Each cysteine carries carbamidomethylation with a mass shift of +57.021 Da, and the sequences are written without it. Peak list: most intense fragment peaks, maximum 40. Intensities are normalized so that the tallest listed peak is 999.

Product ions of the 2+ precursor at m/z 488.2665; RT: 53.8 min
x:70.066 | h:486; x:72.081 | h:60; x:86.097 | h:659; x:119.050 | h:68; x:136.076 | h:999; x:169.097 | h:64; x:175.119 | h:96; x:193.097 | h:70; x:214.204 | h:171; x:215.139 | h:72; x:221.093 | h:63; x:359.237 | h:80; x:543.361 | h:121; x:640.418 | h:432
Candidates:
  YGDPAIAIR: very strong
Molecular formula: C44H70N12O13
Theoretical neutral mass: 974.5185 Da
Precursor error: -0.1 ppm
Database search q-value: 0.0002
Residues the ladder does not order: Y1-G2, A5-I6, A7-I8
Assignments: P immonium = 70.066, L/I immonium = 86.097, Y immonium = 136.076, internal PA = 169.097, y(1) = 175.119, a(2) = 193.097, b(2) = 221.093, y(3) = 359.237, y(5) = 543.361, y(6) = 640.418

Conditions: The biological source of the sample is Microbacterium sp. LEw-1055. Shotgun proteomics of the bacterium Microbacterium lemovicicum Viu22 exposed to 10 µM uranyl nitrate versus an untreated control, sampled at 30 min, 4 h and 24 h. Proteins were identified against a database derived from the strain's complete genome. Protein cleavage by trypsin. The data come from Q Exactive HF.